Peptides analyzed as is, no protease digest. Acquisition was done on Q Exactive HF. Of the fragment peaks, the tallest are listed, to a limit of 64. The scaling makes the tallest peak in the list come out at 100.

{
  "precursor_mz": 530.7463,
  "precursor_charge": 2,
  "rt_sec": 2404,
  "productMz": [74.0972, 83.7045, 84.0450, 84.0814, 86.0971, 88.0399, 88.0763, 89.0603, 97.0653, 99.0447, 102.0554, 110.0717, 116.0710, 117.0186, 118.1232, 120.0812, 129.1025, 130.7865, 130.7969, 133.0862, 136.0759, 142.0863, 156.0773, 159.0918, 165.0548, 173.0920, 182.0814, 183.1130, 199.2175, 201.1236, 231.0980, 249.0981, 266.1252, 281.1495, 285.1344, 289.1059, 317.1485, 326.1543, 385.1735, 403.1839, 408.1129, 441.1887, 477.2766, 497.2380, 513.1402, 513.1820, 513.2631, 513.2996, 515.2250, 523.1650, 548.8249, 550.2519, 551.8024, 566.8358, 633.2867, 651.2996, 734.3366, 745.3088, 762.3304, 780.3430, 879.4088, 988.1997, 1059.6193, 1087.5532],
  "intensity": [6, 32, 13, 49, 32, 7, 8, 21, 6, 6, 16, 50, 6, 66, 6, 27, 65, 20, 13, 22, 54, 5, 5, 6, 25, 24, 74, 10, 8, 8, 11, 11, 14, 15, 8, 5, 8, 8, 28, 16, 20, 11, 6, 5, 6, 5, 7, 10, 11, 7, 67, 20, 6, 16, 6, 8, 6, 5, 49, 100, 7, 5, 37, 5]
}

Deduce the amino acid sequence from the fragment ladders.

The precursor at m/z 530.7463, charge 2+, has a neutral mass of 1059.478 Da.

b ladder (N-terminus first), start = proton (1.007):
b2 266.1252: +265.1179 = perhaps H + Q (order unknown)
b3 403.1839: +137.0587 = H
b4 550.2519: +147.0680 = F
b5 651.2996: +101.0477 = T
b6 780.3430: +129.0434 = E
b7 879.4088: +99.0658 = V
Gap from the last b ion to MH+ - H2O: 163.07 = Y

Result: {265.1179}HFTEVY, incomplete where a mass is shown.

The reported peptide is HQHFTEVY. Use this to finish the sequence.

265.1179 Da is HQ, whose residues add up to 265.117.
The whole peptide comes to 1059.477 Da, against 1059.478 measured.

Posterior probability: 99%
Labelled peaks:
* 182.08 = y1+
* 281.15 = y2+
* 266.13 = b2+
* 403.18 = b3+
* 550.25 = b4+
* 651.30 = b5+
* 326.15 = b5++
* 780.34 = b6+
* 879.41 = b7+
* 249.10 = b2-NH3+
* 385.17 = b3-H2O+
* 633.29 = b5-H2O+
* 317.15 = b5-H2O++
* 762.33 = b6-H2O+
* 515.23 = internal-HFTE
* 84.05 = Imm-E-H2O
* 102.06 = Imm-E
* 110.07 = Imm-H
* 120.08 = Imm-F
* 136.08 = Imm-Y